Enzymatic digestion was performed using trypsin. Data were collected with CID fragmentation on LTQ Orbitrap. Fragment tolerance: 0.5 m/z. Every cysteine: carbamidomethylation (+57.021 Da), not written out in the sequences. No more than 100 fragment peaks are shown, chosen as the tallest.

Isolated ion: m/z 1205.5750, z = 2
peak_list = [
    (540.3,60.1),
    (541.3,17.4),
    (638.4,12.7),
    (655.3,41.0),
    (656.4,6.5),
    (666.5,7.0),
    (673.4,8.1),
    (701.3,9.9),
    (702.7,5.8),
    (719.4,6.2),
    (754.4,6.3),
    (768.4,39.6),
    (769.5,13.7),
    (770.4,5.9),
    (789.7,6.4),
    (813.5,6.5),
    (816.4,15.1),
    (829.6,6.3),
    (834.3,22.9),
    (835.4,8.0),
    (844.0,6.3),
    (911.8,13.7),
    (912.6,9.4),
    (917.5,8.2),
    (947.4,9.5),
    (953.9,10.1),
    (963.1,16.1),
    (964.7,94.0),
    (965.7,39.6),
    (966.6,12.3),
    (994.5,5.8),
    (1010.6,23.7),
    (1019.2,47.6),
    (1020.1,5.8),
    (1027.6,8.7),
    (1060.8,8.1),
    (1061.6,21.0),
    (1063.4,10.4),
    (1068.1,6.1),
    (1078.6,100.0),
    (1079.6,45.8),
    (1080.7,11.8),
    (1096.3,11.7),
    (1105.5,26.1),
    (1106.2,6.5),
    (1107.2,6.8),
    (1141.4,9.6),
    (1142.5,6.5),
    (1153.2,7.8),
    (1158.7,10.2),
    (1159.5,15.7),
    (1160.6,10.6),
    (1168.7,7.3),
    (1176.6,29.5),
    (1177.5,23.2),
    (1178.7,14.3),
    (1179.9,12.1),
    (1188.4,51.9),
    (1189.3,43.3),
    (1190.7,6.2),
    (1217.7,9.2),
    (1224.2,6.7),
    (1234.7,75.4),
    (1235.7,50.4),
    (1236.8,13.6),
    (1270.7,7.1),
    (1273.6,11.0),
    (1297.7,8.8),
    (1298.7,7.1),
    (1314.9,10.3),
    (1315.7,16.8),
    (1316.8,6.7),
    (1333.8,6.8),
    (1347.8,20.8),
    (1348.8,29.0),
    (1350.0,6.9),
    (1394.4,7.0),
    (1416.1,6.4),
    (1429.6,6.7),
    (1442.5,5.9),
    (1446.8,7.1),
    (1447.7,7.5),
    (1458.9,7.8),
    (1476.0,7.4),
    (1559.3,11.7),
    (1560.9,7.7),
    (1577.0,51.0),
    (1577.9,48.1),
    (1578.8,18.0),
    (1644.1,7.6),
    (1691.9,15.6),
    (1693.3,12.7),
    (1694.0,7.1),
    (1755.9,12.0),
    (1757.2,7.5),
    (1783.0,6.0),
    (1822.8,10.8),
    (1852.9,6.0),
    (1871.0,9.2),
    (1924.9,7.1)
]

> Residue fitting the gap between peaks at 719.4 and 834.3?
The gap is 114.9, which matches aspartate (D), residue mass 115.0.

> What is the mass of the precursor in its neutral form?
Result 2409.135 Da; calc: (m/z − 1.00728) × 2.

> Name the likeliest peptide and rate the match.
1) SNGDITMDTQLGVNPVIDNHGGR: firm, 99%

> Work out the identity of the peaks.
540.3 = y5+, 541.3 = y5+ 13C, 638.4 = y6-NH3+, 655.3 = y6+, 656.4 = y6+ 13C, 701.3 = b7-H2O+, 719.4 = b7+, 768.4 = y7+, 769.5 = y7+ 13C, 816.4 = b8-H2O+, 834.3 = b8+, 835.4 = b8+ 13C, 917.5 = b9-H2O+, 947.4 = y9-NH3+, 964.7 = y9+, 965.7 = y9+ 13C, 1019.2 = y19++, 1061.6 = y10-NH3+ or b20++, 1063.4 = b10+, 1078.6 = y10+, 1079.6 = y10+ 13C, 1159.5 = b11-NH3+, 1176.6 = b11+, 1177.5 = b11+ 13C, 1217.7 = y12-NH3+, 1234.7 = y12+, 1235.7 = y12+ 13C, 1315.7 = b13-NH3+, 1316.8 = b13-NH3+ 13C, 1347.8 = y13+, 1429.6 = b14-NH3+, 1446.8 = b14+, 1447.7 = b14+ 13C, 1476.0 = y14+, 1577.0 = y15+, 1577.9 = y15+ 13C, 1691.9 = y16+, 1755.9 = b17+, 1822.8 = y17+, 1852.9 = b18-H2O+, 1871.0 = b18+

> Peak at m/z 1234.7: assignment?
For m/z 1234.7, the assignment is y12+: the last 12 residues (GVNPVIDNHGGR), charge 1+.